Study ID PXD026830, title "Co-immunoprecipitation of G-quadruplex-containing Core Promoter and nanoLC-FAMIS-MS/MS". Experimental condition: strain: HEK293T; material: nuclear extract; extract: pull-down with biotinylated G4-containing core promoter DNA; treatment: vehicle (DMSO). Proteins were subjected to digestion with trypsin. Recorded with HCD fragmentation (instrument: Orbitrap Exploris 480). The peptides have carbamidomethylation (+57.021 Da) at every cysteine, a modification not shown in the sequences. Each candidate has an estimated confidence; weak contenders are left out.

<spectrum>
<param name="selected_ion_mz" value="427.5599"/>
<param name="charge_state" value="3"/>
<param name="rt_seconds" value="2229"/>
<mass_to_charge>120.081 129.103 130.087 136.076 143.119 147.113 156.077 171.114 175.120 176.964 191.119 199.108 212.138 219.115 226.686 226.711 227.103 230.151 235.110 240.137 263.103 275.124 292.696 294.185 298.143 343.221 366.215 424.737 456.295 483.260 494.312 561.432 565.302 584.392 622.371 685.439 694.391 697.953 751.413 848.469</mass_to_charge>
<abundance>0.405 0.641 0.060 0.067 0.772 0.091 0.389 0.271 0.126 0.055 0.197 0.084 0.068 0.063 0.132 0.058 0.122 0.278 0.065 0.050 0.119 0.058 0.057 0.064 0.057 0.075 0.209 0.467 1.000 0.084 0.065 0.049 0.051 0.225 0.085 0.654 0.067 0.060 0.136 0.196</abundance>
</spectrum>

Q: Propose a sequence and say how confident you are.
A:
* VAFDPEQKPLH (confidence 0.99)

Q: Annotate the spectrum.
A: 120.081 imm. F, 143.119 a_2, 156.077 y_1, 171.114 b_2, 366.215 y_3, 424.737 y_7++, 483.260 int(PEQK), 494.312 y_4, 622.371 y_5, 751.413 y_6, 848.469 y_7

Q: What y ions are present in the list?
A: y1, y3, y4, y5, y6 and y7.

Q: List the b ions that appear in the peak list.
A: b2.

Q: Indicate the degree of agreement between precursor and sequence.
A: The calculated m/z comes out at 427.5593, for an error of +1.4 ppm.